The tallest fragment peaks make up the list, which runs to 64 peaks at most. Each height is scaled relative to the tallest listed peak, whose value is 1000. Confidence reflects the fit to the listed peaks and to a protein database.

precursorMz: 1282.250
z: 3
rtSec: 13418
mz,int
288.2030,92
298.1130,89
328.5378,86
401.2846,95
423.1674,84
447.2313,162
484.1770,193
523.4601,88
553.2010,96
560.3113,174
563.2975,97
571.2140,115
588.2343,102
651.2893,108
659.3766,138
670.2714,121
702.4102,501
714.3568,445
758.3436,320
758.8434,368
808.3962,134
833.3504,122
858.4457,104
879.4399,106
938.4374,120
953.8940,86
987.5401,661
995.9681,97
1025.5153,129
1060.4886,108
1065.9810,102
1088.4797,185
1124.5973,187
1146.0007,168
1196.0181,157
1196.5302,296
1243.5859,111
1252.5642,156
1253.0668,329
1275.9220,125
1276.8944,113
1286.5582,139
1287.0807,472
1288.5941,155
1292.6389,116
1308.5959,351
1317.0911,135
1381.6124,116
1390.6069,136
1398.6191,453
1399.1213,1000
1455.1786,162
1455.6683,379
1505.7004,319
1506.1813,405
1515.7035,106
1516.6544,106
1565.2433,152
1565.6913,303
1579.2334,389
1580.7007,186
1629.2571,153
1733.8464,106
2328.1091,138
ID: SGQNNSVFTLYELTNGEDTEDEEFHGLDEATLLR picked at isotope +1 (confidence 85%)
Chemical formula: C164H247N43O64; Theoretical neutral mass: 3842.7395 Da; Explained intensity: 47%; Source protein: Vacuolar protein-sorting-associated protein 25 (VPS25, Q9BRG1); Protein positions: 118-151; Observed mass: 3843.728 Da (M+1 peak); Order not shown by the fragments: S1-S6, T14-N15, G16-F24, G26-D28, E29-T31, L33-R34
Fragment matches: y24^2 iso1 (1399.1213), y9 (987.5401), y6 (702.4102), y24^2 (1398.6191), y27^2 (1579.2334), y25^2 iso1 (1455.6683), y22^2 iso1 (1253.0668), y26^2 (1505.7004), y21^2 iso1 (1196.5302), b5-NH3 (484.1770), y10 (1124.5973), y19^2 (1088.4797), y25^2 (1455.1786), y21^2 (1196.0181), y22^2 (1252.5642), y23^2 (1317.0911), p-H2O^3 (1275.9220), b7-NH3 (670.2714), b6-NH3 (571.2140), b6 (588.2343), y3 (401.2846), y2 (288.2030)

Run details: The sample material stems from Homo sapiens. Experimental condition: material: glioblastoma cell line cells. Fragmentation type: HCD.